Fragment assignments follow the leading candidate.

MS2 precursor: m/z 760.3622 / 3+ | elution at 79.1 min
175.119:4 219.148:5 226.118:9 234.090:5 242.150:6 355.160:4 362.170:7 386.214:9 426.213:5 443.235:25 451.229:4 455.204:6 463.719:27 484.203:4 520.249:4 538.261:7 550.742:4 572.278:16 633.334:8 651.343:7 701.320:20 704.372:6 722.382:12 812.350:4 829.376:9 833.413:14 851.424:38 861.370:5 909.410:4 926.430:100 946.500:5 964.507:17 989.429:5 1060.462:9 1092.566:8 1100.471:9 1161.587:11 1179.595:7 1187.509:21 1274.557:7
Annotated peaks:
175.12,y1
226.12,b4^2
242.15,int. LQ
355.16,int. PQE
386.21,y4
426.21,b8^2
443.24,y5
451.23,b4
455.20,y9-NH3^2
463.72,y9^2
484.20,int. PQEE
520.25,b5-H2O
538.26,b5
550.74,y10^2
572.28,y6
633.33,b6-H2O
651.34,b6
701.32,y7
704.37,b7-H2O
722.38,b7
812.35,y8-NH3
829.38,y8
833.41,b8-H2O
851.42,b8
909.41,y9-NH3
926.43,y9
946.50,b9-H2O
964.51,b9
1092.57,b10
1100.47,y10
1161.59,b11-H2O
1179.60,b11
1187.51,y11
Best candidate: ELAHSLAELQSC[+71.0371]PQEEGPGGR
Estimated confidence: 90%
Precursor error: -0.0 ppm
Protein's organism: Mus musculus
Precursor neutral mass: 2278.065 Da
Residues the ladder does not order: E1-H4, P18-G20

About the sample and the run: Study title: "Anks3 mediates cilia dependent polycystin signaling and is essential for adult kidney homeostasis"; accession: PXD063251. The analysed material came from Mus musculus. Sample conditions: strain: Pkd1 flox/flox; Pax8rtTA; TetOCre; material: primary kidney cell culture; extract: anti-Anks3 immunoprecipitate, 75 kDa gel band. Digest: trypsin. Instrument of acquisition: Q Exactive Plus.